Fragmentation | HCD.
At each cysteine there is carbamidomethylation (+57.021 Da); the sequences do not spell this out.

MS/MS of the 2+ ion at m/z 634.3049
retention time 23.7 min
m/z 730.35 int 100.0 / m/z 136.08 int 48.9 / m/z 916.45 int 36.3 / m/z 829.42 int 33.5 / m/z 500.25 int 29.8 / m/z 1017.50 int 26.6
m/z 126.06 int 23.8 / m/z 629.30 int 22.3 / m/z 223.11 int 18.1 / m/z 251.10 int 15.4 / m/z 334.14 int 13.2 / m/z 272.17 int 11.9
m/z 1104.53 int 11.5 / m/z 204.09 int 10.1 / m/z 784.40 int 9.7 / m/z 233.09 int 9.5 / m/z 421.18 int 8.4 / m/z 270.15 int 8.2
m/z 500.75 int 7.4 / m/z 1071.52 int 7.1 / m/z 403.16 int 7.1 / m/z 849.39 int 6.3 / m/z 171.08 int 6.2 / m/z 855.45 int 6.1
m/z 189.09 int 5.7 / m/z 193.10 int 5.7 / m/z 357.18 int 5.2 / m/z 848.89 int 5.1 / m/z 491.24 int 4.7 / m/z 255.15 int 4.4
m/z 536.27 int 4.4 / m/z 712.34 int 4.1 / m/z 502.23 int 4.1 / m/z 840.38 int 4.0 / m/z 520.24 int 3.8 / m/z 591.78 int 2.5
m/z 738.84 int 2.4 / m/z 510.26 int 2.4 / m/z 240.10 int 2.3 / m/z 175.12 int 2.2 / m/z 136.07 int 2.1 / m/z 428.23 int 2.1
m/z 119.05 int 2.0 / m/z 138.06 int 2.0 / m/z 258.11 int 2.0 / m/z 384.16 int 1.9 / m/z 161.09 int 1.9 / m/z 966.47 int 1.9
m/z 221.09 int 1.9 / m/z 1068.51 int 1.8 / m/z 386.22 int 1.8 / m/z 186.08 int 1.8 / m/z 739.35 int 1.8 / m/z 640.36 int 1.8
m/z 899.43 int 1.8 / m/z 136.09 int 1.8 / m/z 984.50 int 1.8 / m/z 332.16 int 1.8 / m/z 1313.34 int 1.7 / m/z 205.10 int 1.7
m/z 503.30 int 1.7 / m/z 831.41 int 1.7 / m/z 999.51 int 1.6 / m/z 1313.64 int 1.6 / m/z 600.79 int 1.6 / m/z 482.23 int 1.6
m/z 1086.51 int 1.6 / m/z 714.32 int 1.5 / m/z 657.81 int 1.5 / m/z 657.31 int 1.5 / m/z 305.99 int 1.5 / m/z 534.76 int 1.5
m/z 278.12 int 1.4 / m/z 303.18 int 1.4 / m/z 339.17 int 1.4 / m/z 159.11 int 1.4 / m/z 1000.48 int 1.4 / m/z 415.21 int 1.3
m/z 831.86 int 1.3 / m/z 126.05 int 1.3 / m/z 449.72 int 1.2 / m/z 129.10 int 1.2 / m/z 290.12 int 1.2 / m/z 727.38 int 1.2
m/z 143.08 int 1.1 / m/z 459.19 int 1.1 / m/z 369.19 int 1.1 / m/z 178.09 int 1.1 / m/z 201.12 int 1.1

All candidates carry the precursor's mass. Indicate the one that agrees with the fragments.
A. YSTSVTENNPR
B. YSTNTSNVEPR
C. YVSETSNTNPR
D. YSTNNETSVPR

YSTSVTENNPR (A). Match counts for b and y ions: 12 for A, 6 for B, 4 for C and 6 for D.

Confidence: 0.99
Ion assignments: 175.12 y1 +R; 272.17 y2 +P; 386.22 y3 +N; 500.25 y4 +N; 629.30 y5 +E; 730.35 y6 +T; 829.42 y7 +V; 415.21 y7++; 916.45 y8 +S; 1017.50 y9 +T; 1104.53 y10 +S; 251.10 b2 +YS; 255.15 y2-NH3; 369.19 y3-NH3; 712.34 y6-H2O; 899.43 y8-NH3; 449.72 y8-H2O++; 1000.48 y9-NH3; 233.09 b2-H2O; 334.14 b3-H2O; 421.18 b4-H2O; 520.24 b5-H2O; 223.11 a2; 161.09 internal ST-CO; 171.08 internal ST-H2O; 189.09 internal ST; 201.12 internal VT; 459.19 internal TENN; 136.08 imm. Y